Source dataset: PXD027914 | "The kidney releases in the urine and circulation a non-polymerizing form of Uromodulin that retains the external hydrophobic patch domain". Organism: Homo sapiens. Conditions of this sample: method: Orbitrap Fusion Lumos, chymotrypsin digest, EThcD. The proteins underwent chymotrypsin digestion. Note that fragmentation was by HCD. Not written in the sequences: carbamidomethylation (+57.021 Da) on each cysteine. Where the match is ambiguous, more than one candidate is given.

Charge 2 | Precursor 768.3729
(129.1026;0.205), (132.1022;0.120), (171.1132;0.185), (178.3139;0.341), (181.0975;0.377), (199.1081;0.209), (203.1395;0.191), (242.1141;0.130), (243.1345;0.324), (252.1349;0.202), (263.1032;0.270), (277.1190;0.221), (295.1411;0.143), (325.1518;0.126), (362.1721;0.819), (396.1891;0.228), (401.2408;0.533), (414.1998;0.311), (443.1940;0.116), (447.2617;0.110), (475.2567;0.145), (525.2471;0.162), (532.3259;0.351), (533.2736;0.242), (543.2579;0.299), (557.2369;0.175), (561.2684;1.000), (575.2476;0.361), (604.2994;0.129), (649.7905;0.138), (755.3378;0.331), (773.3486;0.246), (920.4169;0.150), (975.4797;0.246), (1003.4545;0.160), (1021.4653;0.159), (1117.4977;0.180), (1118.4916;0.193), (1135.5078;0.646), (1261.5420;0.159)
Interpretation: PGSTAFPDFTNPTAL [99%]
Mass error: +0.6 ppm
Cleavages seen: 9 of 14
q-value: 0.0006
Protein: Lysosomal alpha-glucosidase (GAA, P10253)
Protein's organism: Homo sapiens
Observed mass: 1534.731 Da
Explained peaks:
mz,ion
132.1022,y1 +L
203.1395,y2 +A
401.2408,y4 +PT
975.4797,y9
242.1141,b3 +PGS
414.1998,b5 +TA
561.2684,b6 +F
773.3486,b8 +PD
920.4169,b9 +F
1021.4653,b10 +T
1135.5078,b11 +N
325.1518,b4-H2O
396.1891,b5-H2O
543.2579,b6-H2O
755.3378,b8-H2O
1003.4545,b10-H2O
1117.4977,b11-H2O
1118.4916,b11-NH3
533.2736,a6
171.1132,int(PT-CO)
181.0975,int(PT-H2O)
199.1081,int(PT)
263.1032,int(DF)
575.2476,int(PDFTN)